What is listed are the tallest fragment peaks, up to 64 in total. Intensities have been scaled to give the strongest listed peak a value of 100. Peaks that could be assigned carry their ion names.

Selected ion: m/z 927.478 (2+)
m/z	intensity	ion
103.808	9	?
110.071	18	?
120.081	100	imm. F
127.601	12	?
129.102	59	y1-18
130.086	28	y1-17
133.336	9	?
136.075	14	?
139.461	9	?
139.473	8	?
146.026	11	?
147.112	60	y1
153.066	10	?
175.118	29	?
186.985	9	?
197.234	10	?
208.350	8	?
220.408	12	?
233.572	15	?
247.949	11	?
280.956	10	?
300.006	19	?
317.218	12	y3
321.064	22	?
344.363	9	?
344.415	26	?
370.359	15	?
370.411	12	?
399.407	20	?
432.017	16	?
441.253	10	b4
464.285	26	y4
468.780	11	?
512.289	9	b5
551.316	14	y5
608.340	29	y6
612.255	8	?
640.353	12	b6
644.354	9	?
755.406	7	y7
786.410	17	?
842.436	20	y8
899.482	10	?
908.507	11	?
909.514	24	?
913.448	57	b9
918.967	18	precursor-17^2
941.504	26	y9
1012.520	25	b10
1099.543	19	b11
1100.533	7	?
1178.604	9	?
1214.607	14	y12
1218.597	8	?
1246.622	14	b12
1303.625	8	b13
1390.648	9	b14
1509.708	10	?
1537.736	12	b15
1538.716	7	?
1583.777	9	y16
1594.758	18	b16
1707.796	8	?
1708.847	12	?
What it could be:
1) NRGLAQGTDVSFGSFGLK: secure, 99%
Monoisotopic mass: 1852.9432 Da | Share of listed intensity explained: 56% | Bonds covered: 13 of 17 | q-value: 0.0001

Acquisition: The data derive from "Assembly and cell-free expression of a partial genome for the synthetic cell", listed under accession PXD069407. Sample conditions: material: cell-free expression reaction (PURE system); time: 16 h at 37 °C; extract: tryptic digest. Protein cleavage by trypsin. For these measurements the instrument was Q Exactive.